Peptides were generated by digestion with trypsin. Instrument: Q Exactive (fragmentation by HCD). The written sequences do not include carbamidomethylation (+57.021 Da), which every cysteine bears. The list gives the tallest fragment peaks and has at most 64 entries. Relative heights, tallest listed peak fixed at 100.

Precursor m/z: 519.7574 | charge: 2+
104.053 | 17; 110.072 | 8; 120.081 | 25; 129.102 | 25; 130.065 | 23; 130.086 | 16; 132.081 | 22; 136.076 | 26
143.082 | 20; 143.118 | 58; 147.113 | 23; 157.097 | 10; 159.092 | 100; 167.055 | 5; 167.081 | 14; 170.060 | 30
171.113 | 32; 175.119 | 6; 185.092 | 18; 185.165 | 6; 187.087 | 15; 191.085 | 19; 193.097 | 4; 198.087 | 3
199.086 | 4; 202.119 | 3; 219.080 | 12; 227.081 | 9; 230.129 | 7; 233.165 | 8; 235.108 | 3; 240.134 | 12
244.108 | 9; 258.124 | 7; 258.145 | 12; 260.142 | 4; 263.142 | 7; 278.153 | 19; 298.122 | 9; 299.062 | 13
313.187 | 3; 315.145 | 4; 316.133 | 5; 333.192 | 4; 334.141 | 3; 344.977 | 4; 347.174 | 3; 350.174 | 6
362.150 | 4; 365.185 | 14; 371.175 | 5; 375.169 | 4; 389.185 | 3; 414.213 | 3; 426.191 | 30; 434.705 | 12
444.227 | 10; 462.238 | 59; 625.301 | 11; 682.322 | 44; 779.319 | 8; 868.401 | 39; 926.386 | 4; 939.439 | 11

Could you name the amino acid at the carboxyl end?
Lysine, i.e. K.

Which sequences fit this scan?
VAWGYPSMK - 99%

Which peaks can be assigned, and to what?
104.053 [imm M], 129.102 [y1-H2O], 130.086 [y1-NH3], 136.076 [imm Y], 143.118 [a2], 147.113 [y1], 157.097 [internal PS-CO], 159.092 [imm W], 167.081 [internal PS-H2O], 171.113 [b2], 185.092 [internal PS], 191.085 [internal SM-CO], 219.080 [internal SM], 230.129 [internal AW-CO], 244.108 [internal WG], 258.124 [internal AW], 260.142 [y2-H2O], 278.153 [y2], 298.122 [internal PSM-H2O], 315.145 [internal AWG], 316.133 [internal PSM], 347.174 [y3-H2O], 365.185 [y3], 414.213 [b4], 426.191 [y7-NH3++], 434.705 [y7++], 444.227 [y4-H2O], 462.238 [y4], 625.301 [y5], 682.322 [y6], 868.401 [y7], 939.439 [y8]

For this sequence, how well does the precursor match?
Expected m/z 519.7575; deviation -0.2 ppm.

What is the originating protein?
Large ribosomal subunit protein uL30 (bma-rpl-7, A0A0I9N3I6), residues 141 to 149.

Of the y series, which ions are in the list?
y1, y2, y3, y4, y5, y6, y7 and y8.

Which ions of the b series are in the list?
b2 and b4.